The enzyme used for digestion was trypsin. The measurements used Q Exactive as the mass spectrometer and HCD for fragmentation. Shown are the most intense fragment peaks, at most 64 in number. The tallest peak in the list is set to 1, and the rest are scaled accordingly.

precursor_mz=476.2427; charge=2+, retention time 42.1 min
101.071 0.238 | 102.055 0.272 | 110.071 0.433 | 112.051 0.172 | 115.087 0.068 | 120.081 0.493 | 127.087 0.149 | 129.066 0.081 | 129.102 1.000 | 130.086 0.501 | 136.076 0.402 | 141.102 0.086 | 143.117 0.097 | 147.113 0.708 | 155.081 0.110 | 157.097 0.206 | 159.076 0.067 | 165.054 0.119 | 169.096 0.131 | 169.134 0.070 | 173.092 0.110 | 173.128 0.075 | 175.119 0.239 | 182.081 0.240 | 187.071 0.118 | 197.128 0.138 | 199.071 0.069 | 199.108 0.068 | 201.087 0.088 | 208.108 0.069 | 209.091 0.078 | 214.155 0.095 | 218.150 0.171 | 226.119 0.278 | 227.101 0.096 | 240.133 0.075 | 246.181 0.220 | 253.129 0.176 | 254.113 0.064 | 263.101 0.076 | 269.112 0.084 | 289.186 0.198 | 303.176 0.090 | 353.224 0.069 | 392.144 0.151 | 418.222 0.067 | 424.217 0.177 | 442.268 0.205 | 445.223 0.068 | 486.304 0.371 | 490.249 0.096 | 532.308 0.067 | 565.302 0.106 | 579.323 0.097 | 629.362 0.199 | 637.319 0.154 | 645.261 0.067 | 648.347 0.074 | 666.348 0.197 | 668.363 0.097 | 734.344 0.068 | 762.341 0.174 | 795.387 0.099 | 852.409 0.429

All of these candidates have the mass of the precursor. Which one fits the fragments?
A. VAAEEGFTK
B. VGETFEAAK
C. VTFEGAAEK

The answer is B.

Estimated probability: 99%
Ion assignments:
129.102	a2
147.113	y1
130.086	y1-NH3
120.081	immonium F
852.409	y8
102.055	immonium E
157.097	b2
289.186	y3
666.348	y6
218.150	y2
565.302	y5
795.387	y7